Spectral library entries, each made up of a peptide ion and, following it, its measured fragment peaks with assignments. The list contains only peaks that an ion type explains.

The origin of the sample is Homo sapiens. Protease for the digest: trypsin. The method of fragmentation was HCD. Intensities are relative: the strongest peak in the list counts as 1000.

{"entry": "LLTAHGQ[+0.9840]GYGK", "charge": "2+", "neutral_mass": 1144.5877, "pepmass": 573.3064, "peaks": [[919.43,1000,"y9"],[199.18,593,"a2"],[460.22,470,"y9^2"],[747.35,458,"y7"],[610.29,426,"y6"],[374.18,358,"y7^2"],[227.18,287,"b2"],[818.38,268,"y8"],[129.10,263,"y1-18"],[204.14,159,"y2"],[564.30,154,"parent-18^2"],[424.22,152,"y4"],[328.22,141,"b3"],[147.11,136,"y1"],[136.08,131,"imm. Y"],[310.15,130,"internal-TAH"],[110.07,123,"imm. H"],[409.70,75,"y8^2"],[516.77,73,"y10^2"],[130.09,64,"y1-17"],[310.21,61,"b3-18"],[451.21,60,"y9-18^2"],[1032.50,48,"y10"],[381.25,42,"b4-18"]]}
Confidence: very strong

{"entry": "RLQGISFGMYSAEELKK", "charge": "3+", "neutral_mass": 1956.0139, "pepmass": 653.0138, "peaks": [[859.48,1000,"b8"],[804.45,671,"y7"],[136.08,663,"imm. Y"],[990.52,609,"b9"],[967.51,519,"y8"],[655.39,453,"b6"],[717.41,330,"y6"],[637.38,265,"b6-18"],[568.36,257,"b5"],[1155.58,212,"y10"],[646.38,185,"y5"],[455.28,162,"b4"],[484.26,149,"y8^2"],[802.46,132,"b7"],[275.21,102,"y2"],[430.25,99,"b8^2"],[328.20,97,"b6^2"],[147.11,95,"y1"],[388.29,87,"y3"],[417.16,86,"internal-SAEE"],[540.36,82,"a5"],[831.49,78,"a8"],[517.34,75,"y4"],[1098.56,71,"y9"],[398.25,69,"b3"],[330.13,64,"internal-AEE"],[1153.58,63,"b10"],[242.19,62,"internal-LK"],[251.10,59,"internal-YS"],[949.50,59,"y8-18"],[392.73,57,"b7-18^2"]]}
Confidence: very strong

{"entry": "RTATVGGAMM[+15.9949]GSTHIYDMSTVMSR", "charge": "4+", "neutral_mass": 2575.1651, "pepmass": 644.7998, "peaks": [[714.39,1000,"b8"],[1089.47,722,"y9"],[686.39,467,"a8"],[393.19,410,"y3"],[680.34,405,"y6"],[492.26,336,"y4"],[430.24,330,"b4"],[811.38,330,"y7"],[593.31,329,"y5"],[926.41,326,"y8"],[845.43,273,"b9"],[1202.56,247,"y10"],[883.41,190,"b17^2"],[529.32,150,"b5"],[866.38,146,"y15^2"],[586.33,135,"b6"],[793.36,135,"y7-18"],[817.44,135,"a9"],[412.23,129,"b4-18"],[262.15,119,"y2"],[501.32,118,"a5"]]}
Confidence: very strong

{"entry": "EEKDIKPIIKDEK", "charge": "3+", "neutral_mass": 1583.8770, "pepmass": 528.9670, "peaks": [[129.10,1000,"y1-18"],[484.20,359,"b4-18"],[258.15,319,"y2-18"],[842.50,311,"y7"],[522.96,282,"parent-18^3"],[597.29,250,"b5-18"],[276.16,250,"y2"],[421.75,210,"y7^2"],[147.11,203,"y1"],[646.37,197,"b11-18^2"],[632.36,186,"y5"],[615.30,127,"b5"],[130.09,100,"y1-17"],[502.22,87,"b4"],[745.45,81,"y6"],[231.10,68,"a2"],[567.35,63,"internal-PIIKD"],[391.18,63,"y3"],[185.09,57,"b3-18^2"],[599.86,54,"y10^2"]]}
Confidence: very strong